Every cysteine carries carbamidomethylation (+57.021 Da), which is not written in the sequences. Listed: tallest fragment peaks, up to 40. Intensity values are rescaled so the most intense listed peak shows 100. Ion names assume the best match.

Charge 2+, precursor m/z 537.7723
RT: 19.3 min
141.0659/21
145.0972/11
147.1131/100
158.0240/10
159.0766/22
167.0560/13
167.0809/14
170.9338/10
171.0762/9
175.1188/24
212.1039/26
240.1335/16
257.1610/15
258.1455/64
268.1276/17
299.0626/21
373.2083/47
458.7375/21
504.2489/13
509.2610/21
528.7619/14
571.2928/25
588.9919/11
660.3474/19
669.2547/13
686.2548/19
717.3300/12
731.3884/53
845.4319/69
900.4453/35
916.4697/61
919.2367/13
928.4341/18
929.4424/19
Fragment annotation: y1+ 147.1131, y7+ 845.4319, y2-H2O+ 258.1455, y8+ 916.4697, y6+ 731.3884, y3+ 373.2083, b3-H2O+ 212.1039, b6+ 571.2928, b2+ 159.0766, b2-H2O+ 141.0659, y8++ 458.7375, y9++ 509.2610, b9+ M+1 929.4424, y5+ 660.3474, b9+ 928.4341, precursor-H2O++ 528.7619, y4+ 504.2489
Peptide: GTANARMPEK
Est. probability: 0.99
PTMs: none | Calculated mass: 1073.5288 Da | Mass error: +1.2 ppm | Matched intensity: 70% | Bonds covered: 8 of 9 | Neutral mass: 1073.530 Da | Residues whose order the peaks leave open: P8-E9

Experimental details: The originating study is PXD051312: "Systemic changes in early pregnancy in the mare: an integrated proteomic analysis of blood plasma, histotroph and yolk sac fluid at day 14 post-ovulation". Organism: Equus caballus. Cleaved with trypsin. Fragmentation technique: HCD.